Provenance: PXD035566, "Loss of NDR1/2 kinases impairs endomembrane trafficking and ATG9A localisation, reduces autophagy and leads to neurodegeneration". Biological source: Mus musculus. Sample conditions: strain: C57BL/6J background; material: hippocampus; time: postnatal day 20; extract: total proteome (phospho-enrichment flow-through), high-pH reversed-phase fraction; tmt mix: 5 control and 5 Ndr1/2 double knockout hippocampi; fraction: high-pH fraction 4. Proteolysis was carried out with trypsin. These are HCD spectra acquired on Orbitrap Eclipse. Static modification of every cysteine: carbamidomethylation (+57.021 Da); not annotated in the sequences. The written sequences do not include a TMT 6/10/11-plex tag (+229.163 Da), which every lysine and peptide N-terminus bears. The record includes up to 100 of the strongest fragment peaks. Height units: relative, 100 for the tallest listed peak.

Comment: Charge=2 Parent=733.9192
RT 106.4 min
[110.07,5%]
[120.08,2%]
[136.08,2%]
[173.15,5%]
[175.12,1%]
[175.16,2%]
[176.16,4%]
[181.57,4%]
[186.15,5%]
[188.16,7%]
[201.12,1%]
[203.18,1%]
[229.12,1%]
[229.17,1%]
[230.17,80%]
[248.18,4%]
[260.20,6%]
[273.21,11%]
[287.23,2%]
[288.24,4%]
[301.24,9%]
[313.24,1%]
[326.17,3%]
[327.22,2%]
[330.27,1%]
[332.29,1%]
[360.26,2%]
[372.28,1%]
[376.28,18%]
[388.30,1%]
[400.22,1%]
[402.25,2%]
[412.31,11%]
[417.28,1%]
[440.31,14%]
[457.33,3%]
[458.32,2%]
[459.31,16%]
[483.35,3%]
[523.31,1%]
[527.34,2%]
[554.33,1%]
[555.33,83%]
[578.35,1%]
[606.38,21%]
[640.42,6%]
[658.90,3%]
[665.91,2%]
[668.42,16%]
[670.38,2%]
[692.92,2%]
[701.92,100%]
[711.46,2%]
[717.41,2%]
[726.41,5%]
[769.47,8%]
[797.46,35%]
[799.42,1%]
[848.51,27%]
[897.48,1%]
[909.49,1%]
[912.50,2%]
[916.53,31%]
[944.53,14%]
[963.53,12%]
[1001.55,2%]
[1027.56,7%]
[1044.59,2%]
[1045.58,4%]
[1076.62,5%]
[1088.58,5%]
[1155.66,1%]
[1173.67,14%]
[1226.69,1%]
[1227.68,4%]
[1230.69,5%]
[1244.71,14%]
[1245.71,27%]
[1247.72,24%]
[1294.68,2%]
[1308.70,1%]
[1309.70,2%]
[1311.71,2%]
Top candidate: PLDIEFM(+15.99)K (confidence 0.60); else PLDLEFM(+15.99)K (confidence 0.40)
Leucine and isoleucine cannot be told apart here.
Explained peaks under the best match:
- 376.28: y1
- 523.31: y2
- 670.38: y3
- 799.42: y4
- 400.22: y4²⁺
- 912.50: y5
- 327.22: b1
- 440.31: b2
- 555.33: b3
- 668.42: b4
- 797.46: b5
- 944.53: b6
- 459.31: y2-CH4SO
- 606.38: y3-CH4SO
- 848.51: y5-CH4SO
- 963.53: y6-CH4SO
- 1076.62: y7-CH4SO
- 1027.56: b7-CH4SO
- 412.31: a2
- 527.34: a3
- 640.42: a4
- 769.47: a5
- 916.53: a6
- 701.92: prec-CH4SO²⁺
- 120.08: imm F
- 230.17: tag ion